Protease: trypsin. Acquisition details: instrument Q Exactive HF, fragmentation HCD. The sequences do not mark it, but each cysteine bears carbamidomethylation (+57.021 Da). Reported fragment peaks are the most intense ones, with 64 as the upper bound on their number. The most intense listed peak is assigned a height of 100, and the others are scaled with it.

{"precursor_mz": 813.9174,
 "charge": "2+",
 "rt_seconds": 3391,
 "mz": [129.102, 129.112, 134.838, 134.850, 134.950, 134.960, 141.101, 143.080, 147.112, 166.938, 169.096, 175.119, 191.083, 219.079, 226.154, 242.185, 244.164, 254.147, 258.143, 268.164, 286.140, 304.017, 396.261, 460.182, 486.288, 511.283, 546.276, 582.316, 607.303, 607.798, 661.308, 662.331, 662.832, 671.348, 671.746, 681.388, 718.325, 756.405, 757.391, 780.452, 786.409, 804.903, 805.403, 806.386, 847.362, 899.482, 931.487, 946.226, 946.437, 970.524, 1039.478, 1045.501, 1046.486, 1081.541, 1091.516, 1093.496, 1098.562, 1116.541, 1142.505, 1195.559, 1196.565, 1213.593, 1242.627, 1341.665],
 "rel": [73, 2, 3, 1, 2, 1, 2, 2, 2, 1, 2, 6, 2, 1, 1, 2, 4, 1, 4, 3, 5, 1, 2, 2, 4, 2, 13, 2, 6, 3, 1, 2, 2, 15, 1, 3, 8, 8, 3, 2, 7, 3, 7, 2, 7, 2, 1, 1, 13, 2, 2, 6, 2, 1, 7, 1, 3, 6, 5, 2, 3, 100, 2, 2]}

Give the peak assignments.
immonium R 129.11; int(PA-CO) 141.10; int(PA) 169.10; y1 175.12; int(KP) 226.15; int(IK) 242.19; a3 258.14; int(PAV) 268.16; b3 286.14; int(GIKP) 396.26; b5 511.28; y4 546.28; b6 582.32; y11²⁺ 607.30; y5 661.31; y12-H2O²⁺ 662.33; y12-NH3²⁺ 662.83; y12²⁺ 671.35; b7 681.39; y6 718.33; y14²⁺ 756.41; b8 780.45; prec-H2O²⁺ 804.90; prec-NH3²⁺ 805.40; y7 847.36; y8 946.44; y9 1045.50; b11 1081.54; y10 1116.54; y11-NH3 1196.57; y11 1213.59; y12 1341.67

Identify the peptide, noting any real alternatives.
DGIKPAVVEGDSFHR
How sure: 99%